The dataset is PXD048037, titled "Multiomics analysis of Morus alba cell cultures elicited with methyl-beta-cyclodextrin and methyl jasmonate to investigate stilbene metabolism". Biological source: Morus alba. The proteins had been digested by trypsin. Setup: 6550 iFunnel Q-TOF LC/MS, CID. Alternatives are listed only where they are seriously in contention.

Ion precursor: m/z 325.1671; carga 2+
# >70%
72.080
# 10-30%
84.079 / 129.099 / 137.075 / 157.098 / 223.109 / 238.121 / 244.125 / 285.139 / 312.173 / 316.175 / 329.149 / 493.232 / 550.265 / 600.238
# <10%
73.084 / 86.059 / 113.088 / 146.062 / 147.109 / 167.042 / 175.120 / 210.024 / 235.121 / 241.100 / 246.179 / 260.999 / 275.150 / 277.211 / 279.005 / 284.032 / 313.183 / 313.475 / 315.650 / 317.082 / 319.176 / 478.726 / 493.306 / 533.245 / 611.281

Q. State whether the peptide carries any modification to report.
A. No modification to report.

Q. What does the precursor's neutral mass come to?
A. It comes to 648.320 Da, via (m/z − 1.00728) × 2.

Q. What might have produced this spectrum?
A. {"VGSSSGR": 0.95}

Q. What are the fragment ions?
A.
Imm-V: 72.08
Imm-V isotope: 73.08
b2: 157.10
y1: 175.12
y5-H2O^2+: 238.12
b3: 244.13
y3: 319.18
y5: 493.23
y6-NH3: 533.25
y6: 550.27

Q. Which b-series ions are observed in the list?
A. b2 and b3.

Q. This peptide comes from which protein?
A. WRKY19-like zinc finger domain-containing protein (L484_024142, W9RLV9, Morus notabilis), residues 593 to 599 (not unique: other genes encoding it, 1).

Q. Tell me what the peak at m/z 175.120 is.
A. m/z 175.120 is labelled y1, which refers to the last residue (R), charge 1+.

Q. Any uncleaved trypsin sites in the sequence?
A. Missed sites: 0.